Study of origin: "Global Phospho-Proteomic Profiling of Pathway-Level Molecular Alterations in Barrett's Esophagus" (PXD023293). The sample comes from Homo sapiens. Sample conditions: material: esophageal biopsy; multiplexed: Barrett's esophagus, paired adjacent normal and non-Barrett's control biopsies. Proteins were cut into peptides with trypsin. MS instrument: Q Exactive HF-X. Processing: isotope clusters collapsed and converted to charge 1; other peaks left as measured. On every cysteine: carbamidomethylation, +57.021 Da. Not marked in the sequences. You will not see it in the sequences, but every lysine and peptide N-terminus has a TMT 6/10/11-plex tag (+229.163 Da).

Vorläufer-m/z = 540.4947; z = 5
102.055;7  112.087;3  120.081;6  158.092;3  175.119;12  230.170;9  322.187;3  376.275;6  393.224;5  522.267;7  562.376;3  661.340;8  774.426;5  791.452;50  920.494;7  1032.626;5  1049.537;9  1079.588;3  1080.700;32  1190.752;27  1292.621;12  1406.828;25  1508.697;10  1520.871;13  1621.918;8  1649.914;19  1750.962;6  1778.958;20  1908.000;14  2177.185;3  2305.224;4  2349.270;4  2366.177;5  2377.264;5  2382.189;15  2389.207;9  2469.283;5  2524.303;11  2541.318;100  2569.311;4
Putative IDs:
#1 KMKDTDNEEEIREAFR (confidence 99%)
Precursor error: +0.2 ppm; Cleavages seen: 10 of 15; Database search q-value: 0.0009
Ion assignments: {"y1": 175.119, "y2": 322.187, "y3": 393.224, "y4": 522.267, "y6": 791.452, "y7": 920.494, "y8": 1049.537, "y10": 1292.621, "y12": 1508.697, "b4": 1190.752, "b6": 1406.828, "b7": 1520.871, "b8": 1649.914, "b9": 1778.958, "b10": 1908.000, "b12": 2177.185, "b14": 2377.264, "y1-NH3": 158.092, "y5-NH3": 661.340, "y6-NH3": 774.426, "a8": 1621.918, "a9": 1750.962, "a14": 2349.270, "imm E": 102.055, "imm R-NH3": 112.087, "imm F": 120.081, "tag ion": 230.170}